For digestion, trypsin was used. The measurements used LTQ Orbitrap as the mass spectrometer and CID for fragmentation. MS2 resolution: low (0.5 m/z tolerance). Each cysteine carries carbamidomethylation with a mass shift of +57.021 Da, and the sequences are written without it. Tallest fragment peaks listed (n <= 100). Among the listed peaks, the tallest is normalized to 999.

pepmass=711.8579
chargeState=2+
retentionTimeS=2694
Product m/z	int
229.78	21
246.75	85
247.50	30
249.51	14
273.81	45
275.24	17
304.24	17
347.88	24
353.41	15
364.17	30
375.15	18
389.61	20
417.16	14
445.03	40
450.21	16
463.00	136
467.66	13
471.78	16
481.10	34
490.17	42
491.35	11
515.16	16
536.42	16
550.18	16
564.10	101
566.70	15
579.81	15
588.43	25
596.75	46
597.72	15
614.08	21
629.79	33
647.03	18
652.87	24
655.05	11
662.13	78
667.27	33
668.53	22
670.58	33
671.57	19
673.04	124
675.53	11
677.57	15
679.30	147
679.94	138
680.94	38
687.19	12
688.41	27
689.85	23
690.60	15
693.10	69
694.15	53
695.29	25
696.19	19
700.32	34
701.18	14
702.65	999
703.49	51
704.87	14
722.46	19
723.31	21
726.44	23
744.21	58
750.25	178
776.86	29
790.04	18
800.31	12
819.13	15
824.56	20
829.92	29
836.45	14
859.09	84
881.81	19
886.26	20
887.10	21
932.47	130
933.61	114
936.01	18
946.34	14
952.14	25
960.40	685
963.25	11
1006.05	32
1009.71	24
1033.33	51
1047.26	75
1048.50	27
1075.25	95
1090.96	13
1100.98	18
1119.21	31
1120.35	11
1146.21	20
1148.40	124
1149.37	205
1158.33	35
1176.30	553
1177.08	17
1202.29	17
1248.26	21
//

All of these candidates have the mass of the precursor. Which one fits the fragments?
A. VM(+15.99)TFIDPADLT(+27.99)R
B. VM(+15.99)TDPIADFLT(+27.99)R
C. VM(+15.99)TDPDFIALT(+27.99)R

B; VM(+15.99)TDPIADFLT(+27.99)R.

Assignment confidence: 0.90
Marked peaks:
564.10  y4
679.30  y5
750.25  y6
960.40  y8
1075.25  y9
1176.30  y10
246.75  b2
347.88  b3
463.00  b4
673.04  b6
744.21  b7
859.09  b8
1119.21  b10
1248.26  b11
1158.33  y10-H2O
445.03  b4-H2O
702.65  precursor-H2O(2+)
1120.35  b10 iso1